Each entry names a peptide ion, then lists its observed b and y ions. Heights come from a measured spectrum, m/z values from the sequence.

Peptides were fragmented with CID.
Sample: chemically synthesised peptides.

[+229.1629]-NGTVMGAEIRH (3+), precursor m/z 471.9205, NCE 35
<pre>
(156.077,130) (y1)
(156.593,20) (y2 2+)
(213.135,40) (y3 2+)
(277.656,30) (y4 2+)
(312.178,80) (y2)
(313.174,110) (y5 2+)
(341.685,300) (y6 2+)
(344.213,10) (b1)
(401.235,30) (b2)
(407.205,480) (y7 2+)
(425.262,230) (y3)
(456.740,80) (y8 2+)
(502.282,170) (b3)
(554.305,250) (y4)
(601.351,899) (b4)
(625.342,130) (y5)
(629.842,999) (b10 2+)
(682.363,509) (y6)
(732.391,140) (b5)
(789.413,120) (b6)
(813.404,110) (y7)
(860.450,20) (b7)
(989.492,20) (b8)
</pre>

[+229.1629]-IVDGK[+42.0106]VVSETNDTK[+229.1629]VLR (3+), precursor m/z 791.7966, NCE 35
<pre>
(288.203,10) (y2)
(343.254,160) (b1)
(387.271,20) (y3)
(392.742,30) (b5 2+)
(423.292,410) (y5 2+)
(442.323,130) (b2)
(480.806,40) (y6 2+)
(491.810,10) (b7 2+)
(535.326,10) (b8 2+)
(537.827,30) (y7 2+)
(557.350,559) (b3)
(588.351,260) (y8 2+)
(614.371,40) (b4)
(650.372,10) (b10 2+)
(652.872,60) (y9 2+)
(696.388,140) (y10 2+)
(707.393,10) (b11 2+)
(744.529,40) (y4)
(745.922,90) (y11 2+)
(784.477,90) (b5)
(795.457,20) (y12 2+)
(815.430,20) (b13 2+)
(845.577,170) (y5)
(880.509,30) (y13 2+)
(883.545,260) (b6)
(909.020,999) (y14 2+)
(960.604,50) (y6)
(966.534,230) (y15 2+)
(982.613,140) (b7)
(994.059,120) (b14 2+)
(1016.068,490) (y16 2+)
(1043.593,140) (b15 2+)
(1069.646,40) (b8)
(1074.647,60) (y7)
(1100.135,270) (b16 2+)
(1175.695,100) (y8)
(1198.688,50) (b9)
(1304.737,50) (y9)
(1391.769,160) (y10)
(1490.838,70) (y11)
(1528.806,120) (b12)
(1589.906,20) (y12)
</pre>

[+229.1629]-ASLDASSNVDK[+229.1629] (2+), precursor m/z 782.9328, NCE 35
<pre>
(301.207,80) (b1)
(376.276,679) (y1)
(388.239,100) (b2)
(491.303,110) (y2)
(501.323,130) (b3)
(590.371,70) (y3)
(616.350,999) (b4)
(687.387,150) (b5)
(704.414,160) (y4)
(791.446,80) (y5)
(861.452,50) (b7)
(878.478,170) (y6)
(949.515,819) (y7)
(975.494,100) (b8)
(1064.542,200) (y8)
(1074.563,120) (b9)
(1177.626,70) (y9)
(1189.590,729) (b10)
(1264.658,130) (y10)
</pre>

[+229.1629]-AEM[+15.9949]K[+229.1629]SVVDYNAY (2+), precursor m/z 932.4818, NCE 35
<pre>
(301.207,10) (b1)
(430.250,50) (b2)
(530.225,20) (y4)
(560.825,50) (b6 2+)
(610.360,130) (b7 2+)
(645.251,10) (y5)
(667.873,999) (b8 2+)
(717.860,80) (y10 2+)
(744.320,10) (y6)
(749.405,140) (b9 2+)
(806.426,559) (b10 2+)
(841.945,500) (b11 2+)
(843.388,20) (y7)
(1021.575,20) (b5)
(1120.644,50) (b6)
(1219.712,60) (b7)
(1287.678,20) (y9)
(1334.739,40) (b8)
(1434.714,30) (y10)
(1563.756,10) (y11)
</pre>